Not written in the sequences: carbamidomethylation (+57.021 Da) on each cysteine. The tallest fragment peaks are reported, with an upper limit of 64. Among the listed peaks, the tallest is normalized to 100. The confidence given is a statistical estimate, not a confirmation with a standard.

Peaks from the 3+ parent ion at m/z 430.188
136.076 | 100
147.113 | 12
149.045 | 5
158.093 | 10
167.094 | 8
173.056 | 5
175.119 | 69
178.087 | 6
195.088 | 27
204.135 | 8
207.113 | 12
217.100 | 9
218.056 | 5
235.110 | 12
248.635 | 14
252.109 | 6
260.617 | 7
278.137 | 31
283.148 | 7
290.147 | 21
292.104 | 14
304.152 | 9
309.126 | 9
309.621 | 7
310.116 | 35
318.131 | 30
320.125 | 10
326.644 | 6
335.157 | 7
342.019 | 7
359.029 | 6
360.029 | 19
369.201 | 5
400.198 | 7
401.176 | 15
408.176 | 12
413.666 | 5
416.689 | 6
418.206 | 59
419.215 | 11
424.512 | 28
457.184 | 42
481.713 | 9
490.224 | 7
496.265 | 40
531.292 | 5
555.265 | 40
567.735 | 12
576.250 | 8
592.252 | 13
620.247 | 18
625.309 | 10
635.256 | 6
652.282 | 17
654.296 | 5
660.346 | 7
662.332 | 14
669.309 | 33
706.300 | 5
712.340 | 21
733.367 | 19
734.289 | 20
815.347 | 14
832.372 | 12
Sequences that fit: {"HGDFYNHQDR": 0.99}
Modified residues: none | Matched intensity: 69% | Bonds covered: 9 of 9 | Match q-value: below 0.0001 | Residues the ladder does not order: none
Matched peaks: Imm-Y = 136.076, y_1+ = 175.119, y_3+ = 418.206, b_4+ = 457.184, y_4+ = 555.265, b_3+ = 310.116, y_5+ = 669.309, y_4++ = 278.137, prec-NH3+++ = 424.512, b_2+ = 195.088, y_2+ = 290.147, b_6+ = 734.289, b_5+ = 620.247, y_5-NH3+ = 652.282, y_3-NH3+ = 401.176, y_6-NH3+ = 815.347, b_3-H2O+ = 292.104, a_5+ = 592.252, y_9-NH3++ = 567.735, y_6+ = 832.372, y_6-NH3++ = 408.176, int GDF = 320.125, y_1-NH3+ = 158.093, y_7-NH3++ = 481.713, a_2+ = 167.094, y_9++ = 576.250, y_3-H2O+ = 400.198, y_5++ = 335.157, y_7++ = 490.224, y_6++ = 416.689, int NH = 252.109, y_5-NH3++ = 326.644, a_6+ = 706.300, int GD = 173.056

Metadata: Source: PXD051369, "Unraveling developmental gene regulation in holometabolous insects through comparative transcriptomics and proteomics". Sample organism: Bombyx mori. Sample details: material: whole animal; time: pupa, day 3 post-pupation; stage: pupa. Digest: trypsin. Acquired on Orbitrap Exploris 480 with HCD.